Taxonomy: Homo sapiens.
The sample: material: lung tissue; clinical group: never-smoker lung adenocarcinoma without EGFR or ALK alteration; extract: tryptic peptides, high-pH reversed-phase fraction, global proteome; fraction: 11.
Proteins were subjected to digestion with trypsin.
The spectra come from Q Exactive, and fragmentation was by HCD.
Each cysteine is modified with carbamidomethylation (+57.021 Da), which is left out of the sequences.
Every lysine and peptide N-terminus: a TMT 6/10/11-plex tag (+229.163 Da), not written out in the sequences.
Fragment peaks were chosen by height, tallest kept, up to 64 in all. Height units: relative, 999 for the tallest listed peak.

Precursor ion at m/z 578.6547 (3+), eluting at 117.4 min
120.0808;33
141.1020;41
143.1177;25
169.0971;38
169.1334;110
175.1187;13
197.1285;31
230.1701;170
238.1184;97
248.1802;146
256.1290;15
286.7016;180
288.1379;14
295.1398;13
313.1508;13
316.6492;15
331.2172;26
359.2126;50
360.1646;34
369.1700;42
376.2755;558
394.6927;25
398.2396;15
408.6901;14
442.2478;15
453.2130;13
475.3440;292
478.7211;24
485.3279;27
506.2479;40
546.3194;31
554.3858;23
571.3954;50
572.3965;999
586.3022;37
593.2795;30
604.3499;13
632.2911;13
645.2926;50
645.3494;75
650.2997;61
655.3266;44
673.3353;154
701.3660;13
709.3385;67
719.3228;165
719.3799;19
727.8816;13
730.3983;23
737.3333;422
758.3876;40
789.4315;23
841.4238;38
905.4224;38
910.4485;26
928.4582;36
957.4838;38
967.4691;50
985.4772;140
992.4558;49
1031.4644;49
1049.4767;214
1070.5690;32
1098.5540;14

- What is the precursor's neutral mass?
  The m/z less the proton mass (1.00728), all multiplied by 3, is 1732.942 Da.

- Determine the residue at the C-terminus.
  K (lysine).

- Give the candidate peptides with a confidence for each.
  EM[Oxidation]SGSPASGIPVK, 99%

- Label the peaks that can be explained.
  * 572.3965 = y3
* 376.2755 = y1
* 737.3333 = b5
* 475.3440 = y2
* 1049.4767 = b9
* 286.7016 = y3++
* 230.1701 = cleaved tag
* 719.3228 = b5-H2O
* 673.3353 = b5-CH4SO
* 985.4772 = b9-CH4SO
* 169.1334 = int PV-CO
* 238.1184 = int SPA-H2O
* 709.3385 = a5
* 650.2997 = b4
* 359.2126 = b1
* 992.4558 = b8
* 1031.4644 = b9-H2O
* 141.1020 = int PA-CO
* 506.2479 = b2
* 841.4238 = b7-CH4SO
* 905.4224 = b7
* 169.0971 = int PA
* 586.3022 = b4-CH4SO
* 928.4582 = b8-CH4SO
* 197.1285 = int PV
* 593.2795 = b3
* 331.2172 = a1
* 554.3858 = y3-H2O
* 256.1290 = int SPA
* 442.2478 = b2-CH4SO
* 632.2911 = b4-H2O
* 313.1508 = int GSPA

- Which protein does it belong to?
  Complement C4-A (C4A, P0C0L4), residues 392 to 404; the same sequence is also encoded elsewhere (other genes: 1).

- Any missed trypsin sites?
  No, none.